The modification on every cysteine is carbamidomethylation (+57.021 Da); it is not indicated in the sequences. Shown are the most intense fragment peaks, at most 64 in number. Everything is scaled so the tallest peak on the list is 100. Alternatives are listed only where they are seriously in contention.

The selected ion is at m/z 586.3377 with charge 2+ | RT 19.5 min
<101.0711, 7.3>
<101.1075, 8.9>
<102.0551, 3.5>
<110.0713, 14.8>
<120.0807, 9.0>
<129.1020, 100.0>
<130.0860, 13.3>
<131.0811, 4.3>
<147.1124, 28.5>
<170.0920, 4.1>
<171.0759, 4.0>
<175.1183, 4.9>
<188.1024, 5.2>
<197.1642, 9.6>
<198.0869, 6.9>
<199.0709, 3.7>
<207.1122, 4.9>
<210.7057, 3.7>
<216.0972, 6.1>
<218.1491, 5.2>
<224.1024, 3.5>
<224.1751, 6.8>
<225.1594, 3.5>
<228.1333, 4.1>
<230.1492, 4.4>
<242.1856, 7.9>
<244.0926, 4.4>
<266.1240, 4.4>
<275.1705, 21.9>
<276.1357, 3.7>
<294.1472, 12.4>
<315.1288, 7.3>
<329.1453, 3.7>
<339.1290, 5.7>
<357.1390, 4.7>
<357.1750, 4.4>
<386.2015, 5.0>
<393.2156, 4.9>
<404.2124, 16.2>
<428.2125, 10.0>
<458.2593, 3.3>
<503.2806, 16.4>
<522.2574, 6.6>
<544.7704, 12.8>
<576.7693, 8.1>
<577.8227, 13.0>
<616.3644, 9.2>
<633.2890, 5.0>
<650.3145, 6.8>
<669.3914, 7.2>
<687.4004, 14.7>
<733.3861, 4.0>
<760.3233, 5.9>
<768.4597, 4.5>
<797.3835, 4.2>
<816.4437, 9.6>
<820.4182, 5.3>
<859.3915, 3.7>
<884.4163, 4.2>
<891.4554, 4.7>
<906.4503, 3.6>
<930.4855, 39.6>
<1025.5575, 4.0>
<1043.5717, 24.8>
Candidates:
1. KLNEAIVEGAK (firm)
PTMs: none
Theoretical neutral mass: 1170.6608 Da
Backbone bonds with an ion: 10 of 10
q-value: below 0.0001
Source protein: Dolichyl-diphosphooligosaccharide--protein glycosyltransferase subunit 2 (LOC116290094, A0A6P8HJS3)
What each peak is: 101.1075 a1 | 102.0551 immonium E | 129.1020 y1-H2O | 130.0860 y1-NH3 | 147.1124 y1 | 216.0972 int(NE-CO) | 218.1491 y2 | 224.1751 b2-H2O | 225.1594 b2-NH3 | 228.1333 int(LN) | 242.1856 b2 | 244.0926 int(NE) | 275.1705 y3 | 315.1288 int(NEA) | 357.1750 int(LNE) | 386.2015 y4-H2O | 404.2124 y4 | 428.2125 int(LNEA) | 503.2806 y5 | 577.8227 p-NH3^2 | 616.3644 y6 | 669.3914 b6 | 687.4004 y7 | 768.4597 b7 | 816.4437 y8 | 930.4855 y9 | 1025.5575 b10 | 1043.5717 y10

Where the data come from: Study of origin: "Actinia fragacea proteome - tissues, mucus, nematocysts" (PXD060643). Sample organism: Actinia fragacea. Experimental condition: material: nematocysts; extract: SDT buffer protein extract, trypsin digest. Protease: trypsin. Instrument | Q Exactive HF.